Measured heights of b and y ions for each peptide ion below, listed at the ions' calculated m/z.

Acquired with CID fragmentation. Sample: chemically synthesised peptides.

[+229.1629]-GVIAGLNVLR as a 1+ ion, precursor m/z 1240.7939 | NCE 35
386.2601 120 b2
499.3441 230 b3
501.3144 10 y4
570.3813 260 b4
614.3984 10 y5
627.4027 290 b5
671.4199 50 y6
740.4868 320 b6
742.4570 50 y7
854.5297 879 b7
855.5411 120 y8
953.5981 999 b8
954.6095 70 y9
1066.6823 869 b9

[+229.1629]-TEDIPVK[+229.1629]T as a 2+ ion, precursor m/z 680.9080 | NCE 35
331.2179 30 b1
460.2605 90 b2
515.8027 10 y7²⁺
575.2874 999 b3
576.3918 190 y3
673.4446 30 y4
785.4243 40 b5
786.5287 939 y5
884.4927 10 b6
901.5556 80 y6
1030.5981 40 y7

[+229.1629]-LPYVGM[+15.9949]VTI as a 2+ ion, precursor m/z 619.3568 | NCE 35
233.1496 400 y2
332.2180 100 y3
343.2543 400 b1
536.2748 550 y5
603.3704 650 b3
635.3433 400 y6
702.4388 450 b4
759.4603 50 b5
895.4594 400 y8
906.4957 350 b6
1005.5640 999 b7

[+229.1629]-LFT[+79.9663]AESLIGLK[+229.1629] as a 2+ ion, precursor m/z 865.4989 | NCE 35
343.2543 310 b1
376.2757 939 y1
386.7783 20 y5²⁺
430.2943 20 y6²⁺
489.3598 380 y2
490.3227 330 b2
494.8156 50 y7²⁺
530.3342 60 y8²⁺
546.3813 739 y3
659.4653 450 y4
671.3367 260 b3
694.3754 110 y10²⁺
742.3738 490 b4
772.5494 619 y5
859.5814 110 y6
871.4164 70 b5
958.4484 80 b6
988.6240 220 y7
1059.6611 999 y8
1071.5325 130 b7
1184.6166 390 b8
1240.6752 140 y9
1241.6381 180 b9
1354.7220 300 b10
1387.7435 100 y10

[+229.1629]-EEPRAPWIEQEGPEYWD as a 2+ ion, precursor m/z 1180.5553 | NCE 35
359.2128 70 b1
488.2554 280 b2
604.8349 30 b8²⁺
612.2300 20 y4
669.3562 90 b9²⁺
709.2828 50 y5
733.3855 140 b10²⁺
741.4092 80 b4
766.3043 70 y6
797.9068 220 b11²⁺
812.4464 110 b5
826.4175 140 b12²⁺
874.9439 90 b13²⁺
895.3469 20 y7
909.4991 30 b6
936.9312 10 y15²⁺
939.4652 999 b14²⁺
1001.4525 20 y16²⁺
1020.9969 919 b15²⁺
1023.4054 90 y8
1095.5785 130 b7
1114.0365 739 b16²⁺
1152.4480 100 y9
1208.6625 190 b8
1265.5321 30 y10
1337.7051 270 b9
1451.6113 10 y11
1465.7637 130 b10
1548.6642 40 y12
1594.8063 320 b11
1619.7013 20 y13
1651.8278 120 b12
1872.8551 270 y15
1877.9231 30 b14

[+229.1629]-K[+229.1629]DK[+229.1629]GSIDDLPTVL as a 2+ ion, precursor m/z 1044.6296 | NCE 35
429.2708 20 y4
542.3548 20 y5
587.4281 20 b1
658.9289 30 b6²⁺
702.4550 140 b2
716.4424 370 b7²⁺
773.9558 999 b8²⁺
830.4979 330 b9²⁺
879.0242 40 b10²⁺
929.5481 90 b11²⁺
979.0823 120 b12²⁺
1386.8042 60 y11
1431.8774 20 b7
1546.9044 50 b8
1659.9884 40 b9

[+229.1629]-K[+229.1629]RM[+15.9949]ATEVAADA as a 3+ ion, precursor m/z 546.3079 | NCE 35
205.0819 94 y2
525.7479 999 y10²⁺
531.8284 125 b5²⁺
596.3496 94 b6²⁺
645.8839 219 b7²⁺
681.4024 468 b8²⁺
716.9210 749 b9²⁺
743.5292 125 b2
774.4344 312 b10²⁺

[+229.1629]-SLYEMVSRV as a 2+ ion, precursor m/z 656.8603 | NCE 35
230.6475 130 y4²⁺
274.1874 10 y2
317.2022 120 b1
361.2194 50 y3
430.2863 120 b2
442.2207 10 y7²⁺
460.2878 50 y4
591.3283 420 y5
593.3496 160 b3
598.3207 999 b8²⁺
720.3709 100 y6
722.3922 629 b4
853.4327 410 b5
883.4342 210 y7
952.5011 330 b6
996.5182 150 y8
1039.5332 120 b7

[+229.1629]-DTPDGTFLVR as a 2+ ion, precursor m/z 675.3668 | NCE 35
274.1874 10 y2
345.1971 240 b1
346.7081 30 y6²⁺
387.2714 10 y3
446.2448 140 b2
534.3398 20 y4
635.3875 10 y5
658.3245 809 b4
692.4090 999 y6
715.3460 20 b5
807.4359 30 y7
816.3937 90 b6
904.4887 270 y8
963.4621 160 b7
1005.5364 240 y9
1076.5461 140 b8
1175.6146 140 b9

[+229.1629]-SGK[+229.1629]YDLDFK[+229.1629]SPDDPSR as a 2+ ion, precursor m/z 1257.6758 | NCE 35
359.2037 290 y3
474.2307 190 y4
686.3104 70 y6
731.4816 80 b3
753.3935 20 y11²⁺
773.3424 80 y7
871.5082 30 b9²⁺
894.5449 60 b4
915.0242 20 b10²⁺
1009.5718 999 b5
1021.0641 140 b12²⁺
1071.0676 30 y14²⁺
1078.5775 270 b13²⁺
1099.5784 70 y15²⁺
1122.6559 80 b6
1130.6003 60 y8
1170.6200 110 b15²⁺
1237.6829 899 b7
1277.6687 809 y9
1384.7513 50 b8
1392.6957 50 y10
1505.7798 519 y11
1620.8066 40 y12
1742.0092 140 b9
1783.8700 40 y13
1829.0413 40 b10
1926.0940 10 b11

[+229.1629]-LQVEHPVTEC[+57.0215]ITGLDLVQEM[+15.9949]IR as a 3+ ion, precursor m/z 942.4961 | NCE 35
288.2030 14 y2
343.2543 14 b1
418.7450 153 b5²⁺
435.2384 83 y3
467.2714 42 b6²⁺
471.3128 55 b2
510.2632 14 y8²⁺
516.8056 361 b7²⁺
564.2810 180 y4
567.3295 125 b8²⁺
570.3813 55 b3
595.3159 14 y10²⁺
631.8508 319 b9²⁺
645.8397 55 y11²⁺
692.3396 486 y5
699.4238 278 b4
702.3818 14 y12²⁺
711.8661 472 b10²⁺
768.4081 777 b11²⁺
782.3971 42 y13²⁺
791.4080 472 y6
818.9319 652 b12²⁺
836.4828 888 b5
846.9184 55 y14²⁺
847.4427 694 b13²⁺
897.4423 69 y15²⁺
903.9847 486 b14²⁺
904.4921 999 y7
961.4982 888 b15²⁺
995.5028 333 y17²⁺
1018.0402 763 b16²⁺
1019.5190 971 y8
1032.6040 153 b7
1064.0322 55 y18²⁺
1067.5745 833 b17²⁺
1128.5536 28 y19²⁺
1131.6038 458 b18²⁺
1132.6030 264 y9
1133.6516 166 b8
1178.0878 14 y20²⁺
1189.6245 749 y10
1196.1250 291 b19²⁺
1242.1171 42 y21²⁺
1262.6942 97 b9
1269.6427 125 b20²⁺
1290.6722 888 y11
1326.1847 472 b21²⁺
1403.7562 125 y12
1422.7249 14 b10
1535.8090 42 b11
1563.7870 97 y13
1692.8295 55 y14
1693.8781 28 b13
1793.8772 111 y15
1989.9984 14 y17

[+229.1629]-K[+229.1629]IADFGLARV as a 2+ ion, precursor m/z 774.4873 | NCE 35
515.3300 20 y5
517.3259 10 b5²⁺
545.8367 60 b6²⁺
587.4281 90 b1
602.3787 70 b7²⁺
637.8973 70 b8²⁺
662.3984 939 y6
700.5121 50 b2
715.9478 190 b9²⁺
848.4625 30 y8
886.5762 999 b4
961.5466 60 y9
1033.6447 10 b5
1090.6661 10 b6
1203.7501 20 b7
1274.7872 20 b8

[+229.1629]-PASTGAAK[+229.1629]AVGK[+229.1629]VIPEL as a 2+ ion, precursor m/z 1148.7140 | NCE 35
643.3613 10 b5
656.9031 10 b10²⁺
714.3984 20 b6
785.4355 20 b7
856.0477 10 y13²⁺
864.0428 280 b12²⁺
913.5770 440 b13²⁺
927.6076 20 y6
970.1190 999 b14²⁺
984.6291 60 y7
985.6061 10 y16²⁺
1018.6454 60 b15²⁺
1083.1667 110 b16²⁺
1083.6975 90 y8
1213.7305 30 b9
1312.7990 50 b10
1369.8203 10 b11
1511.9926 10 y10

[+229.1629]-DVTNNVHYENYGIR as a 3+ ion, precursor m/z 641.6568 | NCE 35
288.2030 20 y2
345.2245 100 y3
376.1903 110 y6²⁺
444.2656 160 b2
457.7220 20 y7²⁺
505.2668 490 b7²⁺
508.2878 60 y4
526.2514 909 y8²⁺
545.3132 140 b3
575.7856 100 y9²⁺
586.7985 190 b8²⁺
622.3307 280 y5
651.3198 60 b9²⁺
659.3562 210 b4
689.8286 30 y11²⁺
708.3412 140 b10²⁺
740.3524 20 y12²⁺
751.3734 549 y6
773.3991 749 b5
789.8866 170 y13²⁺
818.3837 200 b12²⁺
872.4675 879 b6
874.9257 170 b13²⁺
914.4366 999 y7
1009.5264 20 b7
1051.4956 529 y8
1150.5640 30 y9